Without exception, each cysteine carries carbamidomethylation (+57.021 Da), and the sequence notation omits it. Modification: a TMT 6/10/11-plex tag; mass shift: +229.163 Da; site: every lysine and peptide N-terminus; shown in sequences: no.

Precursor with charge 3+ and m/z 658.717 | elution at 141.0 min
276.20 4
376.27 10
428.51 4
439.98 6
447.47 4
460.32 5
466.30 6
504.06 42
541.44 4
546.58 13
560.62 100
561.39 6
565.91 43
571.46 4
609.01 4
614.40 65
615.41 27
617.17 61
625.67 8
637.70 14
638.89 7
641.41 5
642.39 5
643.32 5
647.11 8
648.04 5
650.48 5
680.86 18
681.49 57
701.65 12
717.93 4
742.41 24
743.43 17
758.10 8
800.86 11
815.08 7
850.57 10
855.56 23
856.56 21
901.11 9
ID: HVPSLDQILQPAAVTR
Confidence in the match: confident
Next best: nothing close
Elemental formula: C85[13C]4H149N24[15N]O25
Calculated mass: 1973.1261 Da
Protein: Zinc finger FYVE domain-containing protein 26 (ZFYVE26, Q68DK2)
Protein positions: 2022-2037
Taxon: Homo sapiens
Measured neutral mass: 1973.129 Da
Order not fixed by the main ion series: H1-V2, P3-S4, L5-D6, P11-A13, T15-R16
Explained peaks: b8^2 (560.62), y6 (614.40), b9^2 (617.17), b7^2 (504.06), y6+i (615.41), y7 (742.41), y8 (855.56), b10^2 (680.86), b13^2 (800.86), b2 (466.30), b6^2 (439.98), b4 (650.48), y2 (276.20)

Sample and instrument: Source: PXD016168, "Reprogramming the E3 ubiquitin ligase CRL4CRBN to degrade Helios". This one is from Homo sapiens. Digestion protease: trypsin. The measurements used Orbitrap Fusion Lumos as the mass spectrometer and CID for fragmentation. The fragment scans are low resolution (about ±0.5 m/z).